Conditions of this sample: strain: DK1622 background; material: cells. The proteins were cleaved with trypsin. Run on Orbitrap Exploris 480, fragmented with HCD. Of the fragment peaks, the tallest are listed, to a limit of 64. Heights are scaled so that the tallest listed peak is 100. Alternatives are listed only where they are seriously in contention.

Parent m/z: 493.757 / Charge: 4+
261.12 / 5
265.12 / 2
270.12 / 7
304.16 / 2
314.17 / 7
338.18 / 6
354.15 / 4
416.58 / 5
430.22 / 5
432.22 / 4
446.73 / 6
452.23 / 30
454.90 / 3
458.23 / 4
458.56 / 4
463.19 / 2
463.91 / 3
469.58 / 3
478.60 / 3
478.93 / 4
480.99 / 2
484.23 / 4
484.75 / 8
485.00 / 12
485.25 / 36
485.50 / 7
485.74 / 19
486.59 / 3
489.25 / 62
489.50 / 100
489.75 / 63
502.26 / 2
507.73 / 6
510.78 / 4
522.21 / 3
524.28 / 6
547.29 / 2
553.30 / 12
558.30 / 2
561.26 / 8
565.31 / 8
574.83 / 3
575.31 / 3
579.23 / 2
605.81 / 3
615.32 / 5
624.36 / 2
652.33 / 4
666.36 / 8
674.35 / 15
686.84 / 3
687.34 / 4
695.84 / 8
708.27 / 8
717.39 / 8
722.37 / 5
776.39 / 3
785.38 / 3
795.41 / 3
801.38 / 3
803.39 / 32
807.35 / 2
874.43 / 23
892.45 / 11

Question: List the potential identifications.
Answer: QWSHGEVKKPETINYR - secure

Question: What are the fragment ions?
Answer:
y2 +YR 338.18
y3 +N 452.23
y4 +I 565.31
y5 +T 666.36
y6 +E 795.41
y7 +P 892.45
y7(2+) 446.73
y8(2+) +K 510.78
y9(2+) +K 574.83
y10(2+) +V 624.36
y10(3+) 416.58
y12(2+) +GE 717.39
y12(3+) 478.60
y13(3+) +H 524.28
y14(3+) +S 553.30
y15(3+) +W 615.32
b4(2+) 270.12
y8-NH3(2+) 502.26
b4-NH3 522.21
b4-H2O(2+) 261.12
b5-NH3 579.23
b6-NH3 708.27
b6-H2O(2+) 354.15
b7-NH3 807.35
b12-NH3(2+) 695.84
precursor-H2O(4+) 489.25
precursor-NH3(4+) 489.50
y12(3+) isotope 478.93
precursor-NH3(4+) isotope 489.75
Likely also present: IAELEQER/2 at m/z 494.26, with y2 304.16, b3 314.17, y3 432.22, y4 561.26, y5 674.35, y6 803.39, y7 874.43